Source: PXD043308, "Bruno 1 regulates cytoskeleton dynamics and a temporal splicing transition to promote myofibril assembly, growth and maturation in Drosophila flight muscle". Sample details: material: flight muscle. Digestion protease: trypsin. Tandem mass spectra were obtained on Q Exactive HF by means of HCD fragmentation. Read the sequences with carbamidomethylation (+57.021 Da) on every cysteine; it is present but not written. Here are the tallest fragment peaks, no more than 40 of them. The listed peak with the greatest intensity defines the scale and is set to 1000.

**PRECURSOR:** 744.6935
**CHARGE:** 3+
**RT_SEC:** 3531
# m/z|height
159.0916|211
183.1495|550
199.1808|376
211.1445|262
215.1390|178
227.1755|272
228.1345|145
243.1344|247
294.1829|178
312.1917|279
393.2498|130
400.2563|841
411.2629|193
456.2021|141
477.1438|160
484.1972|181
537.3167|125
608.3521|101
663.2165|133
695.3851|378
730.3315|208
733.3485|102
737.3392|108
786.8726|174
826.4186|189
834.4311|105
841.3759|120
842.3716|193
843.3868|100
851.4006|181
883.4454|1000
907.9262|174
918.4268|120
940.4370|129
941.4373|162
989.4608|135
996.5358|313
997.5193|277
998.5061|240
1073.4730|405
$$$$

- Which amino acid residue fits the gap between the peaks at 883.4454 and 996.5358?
  Subtraction gives 113.0904, which matches the residue mass of leucine or isoleucine (L/I) (113.0841).

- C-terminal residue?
  K, lysine.

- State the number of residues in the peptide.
  It has 20 residues.

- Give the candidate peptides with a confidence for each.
  1) PITVWCSNDYLGMSAHPGVK | 99%

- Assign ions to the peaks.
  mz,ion
883.4454,y9+
400.2563,y4+
183.1495,a2+
1073.4730,b9+
695.3851,y7+
996.5358,y10+
312.1917,b3+
211.1445,b2+
159.0916,imm(W)
411.2629,b4+
826.4186,y8+
215.1390,int IT
294.1829,b3-H2O+
477.1438,int CSND
393.2498,b4-H2O+
940.4370,b8-H2O+
537.3167,y5+
608.3521,y6+

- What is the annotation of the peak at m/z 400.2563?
  You are looking at y4+ at m/z 400.2563, which corresponds to the last 4 residues (PGVK), charge 1+.

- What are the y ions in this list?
  y4, y5, y6, y7, y8, y9 and y10.

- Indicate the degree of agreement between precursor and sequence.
  Since the calculated m/z is 744.6907, the error works out to +3.7 ppm.

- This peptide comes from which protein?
  5-aminolevulinate synthase (Alas, Q8T4G6), residues 140 to 159.